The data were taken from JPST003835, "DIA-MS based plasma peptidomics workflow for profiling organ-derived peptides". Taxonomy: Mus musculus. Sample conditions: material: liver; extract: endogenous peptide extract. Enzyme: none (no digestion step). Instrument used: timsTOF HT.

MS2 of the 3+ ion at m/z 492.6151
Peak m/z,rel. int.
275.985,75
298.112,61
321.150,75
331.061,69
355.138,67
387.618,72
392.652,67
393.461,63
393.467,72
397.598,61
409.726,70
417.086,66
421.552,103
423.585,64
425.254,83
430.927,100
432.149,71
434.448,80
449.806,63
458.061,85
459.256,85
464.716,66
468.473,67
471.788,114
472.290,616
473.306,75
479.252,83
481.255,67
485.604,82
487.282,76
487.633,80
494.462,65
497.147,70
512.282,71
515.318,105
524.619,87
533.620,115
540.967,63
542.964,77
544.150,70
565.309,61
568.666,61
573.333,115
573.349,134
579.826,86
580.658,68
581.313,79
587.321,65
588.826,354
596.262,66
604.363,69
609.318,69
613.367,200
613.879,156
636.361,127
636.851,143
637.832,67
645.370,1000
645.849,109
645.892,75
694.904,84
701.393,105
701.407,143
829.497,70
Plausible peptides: {"SVLM[Oxidation]SLKQTPLSR": 0.99}
Modifications: oxidation on M4 | Elemental formula: C63H114N18O20S | Calculated monoisotopic mass: 1474.8177 Da | Error: +3.9 ppm | Bonds covered: 8 of 12 | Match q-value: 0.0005 | Organism: Mus musculus | Measured neutral mass: 1474.823 Da
Fragment assignments:
472.290 y4
573.333 y5
701.393 y6
829.497 y7
471.788 y8(2+)
588.826 y10(2+)
645.370 y11(2+)
694.904 y12(2+)
579.826 y10-18(2+)
613.367 y11-64(2+)
636.361 y11-18(2+)
636.851 y11-17(2+)